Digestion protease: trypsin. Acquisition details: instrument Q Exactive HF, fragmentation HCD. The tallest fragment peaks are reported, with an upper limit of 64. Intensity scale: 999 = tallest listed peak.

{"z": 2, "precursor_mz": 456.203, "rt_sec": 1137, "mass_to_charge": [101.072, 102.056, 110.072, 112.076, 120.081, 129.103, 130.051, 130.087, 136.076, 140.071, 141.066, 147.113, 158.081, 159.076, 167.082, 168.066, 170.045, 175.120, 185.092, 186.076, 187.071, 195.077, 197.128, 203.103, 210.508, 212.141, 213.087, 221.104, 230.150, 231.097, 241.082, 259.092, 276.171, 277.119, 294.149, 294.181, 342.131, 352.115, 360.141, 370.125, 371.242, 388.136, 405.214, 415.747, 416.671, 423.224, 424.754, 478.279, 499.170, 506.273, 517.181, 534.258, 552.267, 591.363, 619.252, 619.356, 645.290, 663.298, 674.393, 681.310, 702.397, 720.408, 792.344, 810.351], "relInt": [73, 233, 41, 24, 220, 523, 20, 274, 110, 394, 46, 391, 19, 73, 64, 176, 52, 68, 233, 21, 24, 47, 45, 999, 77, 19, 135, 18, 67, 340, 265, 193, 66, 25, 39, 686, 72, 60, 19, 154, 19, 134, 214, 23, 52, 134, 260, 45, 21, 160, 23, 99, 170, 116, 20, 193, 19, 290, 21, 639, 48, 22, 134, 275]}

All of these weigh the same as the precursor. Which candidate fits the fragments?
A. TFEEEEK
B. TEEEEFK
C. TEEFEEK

(B)
Totals of matched b and y ions: 2 for A, 8 for B and 6 for C.

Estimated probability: 0.99
Ions assigned: {"102.06": "Imm-E", "120.08": "Imm-F", "129.10": "y1-H2O", "130.09": "y1-NH3", "147.11": "y1", "203.10": "a2", "213.09": "b2-H2O", "231.10": "b2", "241.08": "internal EE-H2O", "259.09": "internal EE", "276.17": "y2-H2O", "277.12": "internal EF", "294.18": "y2", "342.13": "b3-H2O", "360.14": "b3", "370.13": "internal EEE-H2O", "388.14": "internal EEE", "405.21": "y3-H2O", "423.22": "y3", "517.18": "internal EEEE", "534.26": "y4-H2O", "552.27": "y4", "663.30": "y5-H2O", "681.31": "y5", "792.34": "y6-H2O", "810.35": "y6"}